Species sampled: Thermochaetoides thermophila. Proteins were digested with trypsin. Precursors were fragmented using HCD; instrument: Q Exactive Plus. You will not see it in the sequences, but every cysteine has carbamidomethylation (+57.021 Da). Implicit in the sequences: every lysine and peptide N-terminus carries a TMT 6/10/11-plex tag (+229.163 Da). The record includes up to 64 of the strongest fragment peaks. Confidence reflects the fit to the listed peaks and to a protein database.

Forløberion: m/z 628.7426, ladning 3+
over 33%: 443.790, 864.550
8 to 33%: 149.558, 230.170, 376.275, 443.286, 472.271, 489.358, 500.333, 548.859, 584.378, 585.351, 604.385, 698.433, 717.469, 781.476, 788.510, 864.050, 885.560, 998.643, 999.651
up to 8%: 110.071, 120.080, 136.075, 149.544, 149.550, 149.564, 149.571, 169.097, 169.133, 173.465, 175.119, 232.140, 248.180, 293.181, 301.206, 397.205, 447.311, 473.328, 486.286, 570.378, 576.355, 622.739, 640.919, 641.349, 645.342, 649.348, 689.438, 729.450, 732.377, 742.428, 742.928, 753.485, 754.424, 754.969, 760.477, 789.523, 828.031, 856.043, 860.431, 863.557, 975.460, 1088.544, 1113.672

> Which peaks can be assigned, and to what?
376.28,y1
489.36,y2
604.39,y3
717.47,y4
788.51,y5
885.56,y6
443.29,y6^2+
998.64,y7
1113.67,y8
301.21,b1
443.79,b4^2+
999.65,b5
500.33,b5^2+
548.86,b6^2+
584.38,b7^2+
640.92,b8^2+
698.43,b9^2+
754.97,b10^2+
622.74,prec-H2O^3+
169.10,internal PA
397.21,internal DLPA
230.17,cleaved tag

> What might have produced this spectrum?
AKLDLPALDLK, 99%

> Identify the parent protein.
leucine--tRNA ligase (CTHT_0067600, G0SGU5, Chaetomium thermophilum), residues 43 to 53.